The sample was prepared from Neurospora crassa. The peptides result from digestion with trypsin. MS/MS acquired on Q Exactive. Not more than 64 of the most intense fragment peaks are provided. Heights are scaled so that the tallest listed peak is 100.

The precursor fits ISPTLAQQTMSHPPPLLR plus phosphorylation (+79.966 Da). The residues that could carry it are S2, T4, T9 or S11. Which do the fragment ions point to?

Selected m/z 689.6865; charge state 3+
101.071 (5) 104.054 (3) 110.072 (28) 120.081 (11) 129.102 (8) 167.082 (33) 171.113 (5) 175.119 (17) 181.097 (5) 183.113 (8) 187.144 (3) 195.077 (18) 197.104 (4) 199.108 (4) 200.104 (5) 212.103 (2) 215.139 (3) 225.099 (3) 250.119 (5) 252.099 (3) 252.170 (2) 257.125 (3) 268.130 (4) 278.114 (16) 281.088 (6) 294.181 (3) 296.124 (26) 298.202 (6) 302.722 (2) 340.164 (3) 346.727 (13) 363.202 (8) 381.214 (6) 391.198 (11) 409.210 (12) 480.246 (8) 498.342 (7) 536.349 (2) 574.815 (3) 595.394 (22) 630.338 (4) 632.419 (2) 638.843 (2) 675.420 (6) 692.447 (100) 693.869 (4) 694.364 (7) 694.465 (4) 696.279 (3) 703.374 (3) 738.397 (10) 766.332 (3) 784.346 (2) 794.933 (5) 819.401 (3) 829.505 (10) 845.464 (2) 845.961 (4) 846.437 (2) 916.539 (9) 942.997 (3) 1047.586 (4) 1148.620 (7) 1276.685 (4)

The site is S2, and the peptide is written IS[Phospho]PTLAQQTMSHPPPLLR. Take b2 at 281.088 and y15^2+ at 845.464: this evidence fits S2 and not T4. For b2 at 281.088, y13^2+ at 738.397 and y10 at 1148.620, S2 gives a match and placement on T9 gives none. There is a fit between y13^2+ at 738.397, y8 at 916.539 and y10 at 1148.620 and S2, and none between y13^2+ at 738.397, y8 at 916.539 and y10 at 1148.620 and S11.

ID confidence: almost certain, 99%
Peaks accounted for: {"Imm-Q": 101.07, "Imm-M": 104.05, "Imm-H": 110.07, "int(PT-28)": 171.11, "y1": 175.12, "int(PT-18)": 181.10, "b2-98": 183.11, "int(TL-28)": 187.14, "int(SH-28)": 197.10, "int(PT)": 199.11, "int(AQ)": 200.10, "int(TL)": 215.14, "int(SH)": 225.10, "int(QQ)": 257.13, "b2": 281.09, "y5^2+": 298.20, "y6^2+": 346.73, "b4-98": 381.21, "y4": 498.34, "y10^2+": 574.82, "y5": 595.39, "y11-17^2+": 630.34, "y11^2+": 638.84, "y6-17": 675.42, "y6": 692.45, "y12-18^2+": 693.87, "y12-17^2+": 694.36, "y13^2+": 738.40, "y14^2+": 794.93, "y7": 829.51, "y15^2+": 845.46, "y15^2+ M+1": 845.96, "y8": 916.54, "y9": 1047.59, "y10": 1148.62, "y11": 1276.69}